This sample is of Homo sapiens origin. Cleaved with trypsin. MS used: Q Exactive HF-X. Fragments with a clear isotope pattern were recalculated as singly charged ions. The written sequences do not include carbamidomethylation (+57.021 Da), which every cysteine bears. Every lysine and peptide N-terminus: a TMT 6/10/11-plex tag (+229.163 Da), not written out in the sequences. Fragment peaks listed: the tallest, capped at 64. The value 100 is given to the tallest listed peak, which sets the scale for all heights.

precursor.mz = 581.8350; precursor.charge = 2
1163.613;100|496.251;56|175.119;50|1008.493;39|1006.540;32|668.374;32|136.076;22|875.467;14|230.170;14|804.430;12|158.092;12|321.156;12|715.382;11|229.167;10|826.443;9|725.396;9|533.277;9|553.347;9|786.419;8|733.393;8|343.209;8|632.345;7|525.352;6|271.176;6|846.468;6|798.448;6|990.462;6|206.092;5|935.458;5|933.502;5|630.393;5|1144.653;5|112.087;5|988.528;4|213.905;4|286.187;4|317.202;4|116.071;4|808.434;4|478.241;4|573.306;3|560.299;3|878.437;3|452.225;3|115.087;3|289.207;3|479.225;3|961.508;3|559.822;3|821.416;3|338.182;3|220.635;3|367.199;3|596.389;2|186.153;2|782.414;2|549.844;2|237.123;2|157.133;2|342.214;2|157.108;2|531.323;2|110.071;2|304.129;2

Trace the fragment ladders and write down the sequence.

The precursor at m/z 581.8350 with charge 2+ has a neutral mass of 1161.655 Da.

From the C-terminus, the y series, with water plus one proton (19.018) as its origin:
y1 175.119: +156.101 = R
y? 531.323: +356.204 = a gap that this step does not resolve
y? 630.393: +99.070 = V
y? 846.468: +216.075 = possibly D + T, or E + S (order not shown)
Interval from the last y ion to the full peptide (MH+): 316.19 = S with the terminal +229.16

b series, read from the N-terminus, starting from a proton (1.007):
b1 317.202: +316.195 = S with the terminal +229.16
b3 533.277: +216.075 = possibly D + T, or E + S (order not shown)
b4 632.345: +99.068 = V
b5 733.393: +101.048 = T
b6 804.430: +71.037 = A
b7 875.467: +71.037 = A
Remainder from the last b ion to MH+ minus water: 269.19 = possibly L/I + R (order not shown)

Joining the ladders at b 875.467 and y 175.119: 113.08 = L/I

Result: S(216.075 Da)VTAALR, incomplete where a mass is shown. Read L as L or I.

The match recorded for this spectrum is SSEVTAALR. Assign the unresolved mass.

The gap of 216.075 is SE, calculated 216.075.
The peptide's calculated mass is 1161.656 Da.

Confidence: 99%
Labelled peaks: {"y1 +R": 175.119, "y5": 531.323, "y6 +V": 630.393, "y8 +SE": 846.468, "b1 +S": 317.202, "b3 +SE": 533.277, "b4 +V": 632.345, "b5 +T": 733.393, "b6 +A": 804.430, "b7 +A": 875.467, "y1-H2O": 157.108, "y1-NH3": 158.092, "y2-NH3": 271.176, "y3-NH3": 342.214, "b5-H2O": 715.382, "b6-H2O": 786.419, "a1": 289.207, "R-NH3 immonium": 112.087, "tag ion": 230.170}